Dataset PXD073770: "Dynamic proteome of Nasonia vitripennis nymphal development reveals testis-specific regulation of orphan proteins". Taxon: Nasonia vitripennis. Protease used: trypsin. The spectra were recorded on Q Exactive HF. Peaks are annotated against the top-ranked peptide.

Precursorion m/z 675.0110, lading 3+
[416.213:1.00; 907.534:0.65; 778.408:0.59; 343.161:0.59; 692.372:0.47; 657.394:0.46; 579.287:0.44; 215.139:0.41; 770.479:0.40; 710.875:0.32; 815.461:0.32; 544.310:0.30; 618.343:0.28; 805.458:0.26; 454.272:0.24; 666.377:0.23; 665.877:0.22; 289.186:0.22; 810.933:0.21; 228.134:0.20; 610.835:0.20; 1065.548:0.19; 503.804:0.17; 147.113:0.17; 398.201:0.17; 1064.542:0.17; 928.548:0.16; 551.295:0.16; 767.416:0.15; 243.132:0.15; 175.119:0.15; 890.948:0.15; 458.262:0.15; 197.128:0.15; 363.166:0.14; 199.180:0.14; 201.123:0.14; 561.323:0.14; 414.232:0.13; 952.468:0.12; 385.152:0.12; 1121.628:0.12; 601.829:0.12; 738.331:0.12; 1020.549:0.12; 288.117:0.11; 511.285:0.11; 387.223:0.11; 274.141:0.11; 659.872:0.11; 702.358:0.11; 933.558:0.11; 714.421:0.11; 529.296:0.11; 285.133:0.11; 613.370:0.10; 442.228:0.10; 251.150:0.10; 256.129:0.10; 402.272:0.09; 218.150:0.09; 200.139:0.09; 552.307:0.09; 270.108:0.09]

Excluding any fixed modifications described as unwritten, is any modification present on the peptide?
Yes, the peptide is modified: carbamidomethylation on C3.

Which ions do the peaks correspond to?
175.119 y1 +R; 778.408 y6; 1020.549 y8 +NK; 710.875 y12 2+; 767.416 y13 2+ +L; 810.933 y14 2+ +S; 890.948 y15 2+ +C[+57.0215]; 243.132 b2 +EI; 702.358 y12-NH3 2+; 385.152 b3-H2O; 215.139 a2

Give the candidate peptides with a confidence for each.
#1 EIC[+57.0215]SLATDLNKPELTYR (0.99)

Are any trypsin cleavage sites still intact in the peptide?
Missed cleavages: none.

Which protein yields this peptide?
Proteasome-associated protein ECM29 homolog (A0A7M7LVE9), residues 1034 to 1050 (not unique: other genes encoding it, 1).

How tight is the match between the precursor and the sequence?
From the calculated m/z, 675.0103, an error of +1.0 ppm follows.